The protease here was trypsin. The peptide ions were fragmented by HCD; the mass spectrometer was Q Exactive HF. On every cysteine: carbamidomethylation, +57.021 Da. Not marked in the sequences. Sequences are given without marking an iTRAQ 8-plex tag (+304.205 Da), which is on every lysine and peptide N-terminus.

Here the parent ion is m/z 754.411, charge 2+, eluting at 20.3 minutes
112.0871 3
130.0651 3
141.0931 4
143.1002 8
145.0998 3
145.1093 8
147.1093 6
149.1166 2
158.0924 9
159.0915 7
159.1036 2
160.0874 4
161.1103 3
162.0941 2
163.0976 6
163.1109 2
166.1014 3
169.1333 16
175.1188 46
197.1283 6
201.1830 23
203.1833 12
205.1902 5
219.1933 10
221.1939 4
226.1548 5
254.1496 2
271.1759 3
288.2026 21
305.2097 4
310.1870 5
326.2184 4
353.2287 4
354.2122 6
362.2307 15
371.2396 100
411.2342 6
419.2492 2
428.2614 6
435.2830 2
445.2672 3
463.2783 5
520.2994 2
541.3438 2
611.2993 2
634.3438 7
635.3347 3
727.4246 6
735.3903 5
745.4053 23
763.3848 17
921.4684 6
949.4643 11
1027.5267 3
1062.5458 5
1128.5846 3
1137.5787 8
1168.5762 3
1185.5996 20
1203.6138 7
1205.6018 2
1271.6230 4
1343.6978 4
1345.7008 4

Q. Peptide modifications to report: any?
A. No modification to report.

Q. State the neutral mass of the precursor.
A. M = (m/z − 1.00728) × 2 = 1506.807 Da.

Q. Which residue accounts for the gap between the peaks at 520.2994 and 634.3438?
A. That is a gap of 114.0444, so it matches asparagine (N) (residue mass 114.0429).

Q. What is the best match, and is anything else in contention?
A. GTGNEWIGTLR (confidence 99%)

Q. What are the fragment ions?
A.
- 112.0871: immonium R-17
- 158.0924: y(1)-17
- 159.0915: immonium W
- 175.1188: y(1)
- 271.1759: y(2)-17
- 288.2026: y(2)
- 305.2097: cleaved tag
- 362.2307: b(1)
- 371.2396: y(3)-18
- 428.2614: y(4)-18
- 435.2830: a(2)
- 445.2672: b(2)-18
- 463.2783: b(2)
- 520.2994: b(3)
- 541.3438: y(5)-18
- 634.3438: b(4)
- 727.4246: y(6)-18
- 735.3903: a(5)
- 745.4053: precursor-18^2
- 763.3848: b(5)
- 921.4684: a(6)
- 949.4643: b(6)
- 1027.5267: y(9)-18
- 1062.5458: b(7)
- 1128.5846: y(10)-18

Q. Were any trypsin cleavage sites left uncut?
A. None present.

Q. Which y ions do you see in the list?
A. y1 and y2.

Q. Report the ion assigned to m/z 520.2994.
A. m/z 520.2994: b(3), the first 3 residues (GTG), charge 1+.